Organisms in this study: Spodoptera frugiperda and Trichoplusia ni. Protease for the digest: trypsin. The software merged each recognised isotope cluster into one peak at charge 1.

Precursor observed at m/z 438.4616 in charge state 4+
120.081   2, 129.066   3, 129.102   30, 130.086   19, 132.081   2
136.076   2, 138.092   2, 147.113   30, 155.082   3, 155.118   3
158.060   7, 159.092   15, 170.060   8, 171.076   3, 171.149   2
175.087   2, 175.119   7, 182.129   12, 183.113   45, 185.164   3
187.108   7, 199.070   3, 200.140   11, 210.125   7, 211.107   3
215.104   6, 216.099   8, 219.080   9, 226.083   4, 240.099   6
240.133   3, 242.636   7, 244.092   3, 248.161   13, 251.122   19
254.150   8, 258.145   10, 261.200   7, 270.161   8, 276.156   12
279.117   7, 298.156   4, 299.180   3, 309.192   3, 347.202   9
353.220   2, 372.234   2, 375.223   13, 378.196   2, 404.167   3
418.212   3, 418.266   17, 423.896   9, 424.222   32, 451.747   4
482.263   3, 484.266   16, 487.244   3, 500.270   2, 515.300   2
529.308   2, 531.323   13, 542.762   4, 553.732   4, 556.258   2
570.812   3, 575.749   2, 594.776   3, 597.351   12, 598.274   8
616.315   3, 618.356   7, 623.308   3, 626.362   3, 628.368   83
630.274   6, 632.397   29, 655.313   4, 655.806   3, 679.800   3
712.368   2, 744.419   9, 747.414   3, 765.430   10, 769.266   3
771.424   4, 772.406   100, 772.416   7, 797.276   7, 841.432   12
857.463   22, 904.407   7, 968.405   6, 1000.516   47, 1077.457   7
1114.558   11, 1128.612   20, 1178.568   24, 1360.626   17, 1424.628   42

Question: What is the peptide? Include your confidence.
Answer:
#1 QVVDMM[+15.9949]EHHPGVVEK - 85%
#2 QVVDM[+15.9949]MEHHPGVVEK - 15%

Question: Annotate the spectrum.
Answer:
147.113,y1
276.156,y2
375.223,y3
531.323,y5
628.368,y6
765.430,y7
451.747,y8^2
1178.568,y10
655.313,y11^2
1424.628,y12
129.102,y1-18
130.086,y1-17
258.145,y2-18
747.414,y7-18
623.308,y11-64^2
1360.626,y12-64
210.125,b2-18
211.107,b2-17
309.192,b3-18
424.222,b4-18
968.405,b8-18
553.732,b9-17^2
630.274,b11-18^2
679.800,b12-18^2
200.140,a2
254.150,int(PGV)
353.220,int(PGVV)
404.167,int(EHH)
482.263,int(PGVVE)